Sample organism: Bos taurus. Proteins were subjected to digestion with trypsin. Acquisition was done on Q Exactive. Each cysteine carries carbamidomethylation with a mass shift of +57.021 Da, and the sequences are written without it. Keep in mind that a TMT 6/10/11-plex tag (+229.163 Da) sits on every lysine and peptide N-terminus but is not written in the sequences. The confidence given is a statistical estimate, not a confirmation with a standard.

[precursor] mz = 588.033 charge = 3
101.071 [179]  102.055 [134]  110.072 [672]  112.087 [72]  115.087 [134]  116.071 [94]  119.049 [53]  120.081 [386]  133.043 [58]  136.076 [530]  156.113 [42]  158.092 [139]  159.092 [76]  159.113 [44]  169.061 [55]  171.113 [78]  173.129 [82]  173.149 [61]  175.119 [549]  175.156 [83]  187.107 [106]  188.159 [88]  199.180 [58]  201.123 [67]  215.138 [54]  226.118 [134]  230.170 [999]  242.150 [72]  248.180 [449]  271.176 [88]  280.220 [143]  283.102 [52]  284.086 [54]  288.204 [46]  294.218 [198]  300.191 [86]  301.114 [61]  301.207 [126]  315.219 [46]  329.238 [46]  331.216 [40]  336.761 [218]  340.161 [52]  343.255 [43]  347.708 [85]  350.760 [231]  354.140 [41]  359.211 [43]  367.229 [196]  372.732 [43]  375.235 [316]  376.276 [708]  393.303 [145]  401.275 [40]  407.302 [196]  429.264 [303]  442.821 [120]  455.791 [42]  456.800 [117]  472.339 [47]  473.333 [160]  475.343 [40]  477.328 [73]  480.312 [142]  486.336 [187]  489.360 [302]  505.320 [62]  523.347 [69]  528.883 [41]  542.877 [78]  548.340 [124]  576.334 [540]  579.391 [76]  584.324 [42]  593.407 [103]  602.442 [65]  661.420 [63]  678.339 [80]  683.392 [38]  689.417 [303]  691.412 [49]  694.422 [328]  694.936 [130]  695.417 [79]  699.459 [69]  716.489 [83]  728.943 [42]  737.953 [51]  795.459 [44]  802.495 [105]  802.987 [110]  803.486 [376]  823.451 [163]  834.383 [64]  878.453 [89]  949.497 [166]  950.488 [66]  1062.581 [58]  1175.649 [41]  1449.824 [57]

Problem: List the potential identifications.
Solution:
1. KLIASLTSDSLR (99%)

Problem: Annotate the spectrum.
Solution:
m/z 112.087: imm. R-NH3
m/z 158.092: y(1)-NH3
m/z 175.119: y(1)
m/z 230.170: intact tag
m/z 271.176: y(2)-NH3
m/z 288.204: y(2)
m/z 294.218: b(1)++
m/z 350.760: b(2)++
m/z 375.235: y(3)
m/z 407.302: b(3)++
m/z 442.821: b(4)++
m/z 477.328: b(5)-H2O++
m/z 486.336: b(5)++
m/z 542.877: b(6)++
m/z 593.407: b(7)++
m/z 678.339: y(6)
m/z 694.422: b(9)++
m/z 728.943: b(10)-H2O++
m/z 737.953: b(10)++
m/z 878.453: y(8)
m/z 949.497: y(9)
m/z 1062.581: y(10)
m/z 1175.649: y(11)

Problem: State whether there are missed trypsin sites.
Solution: 1, C-terminal to K1.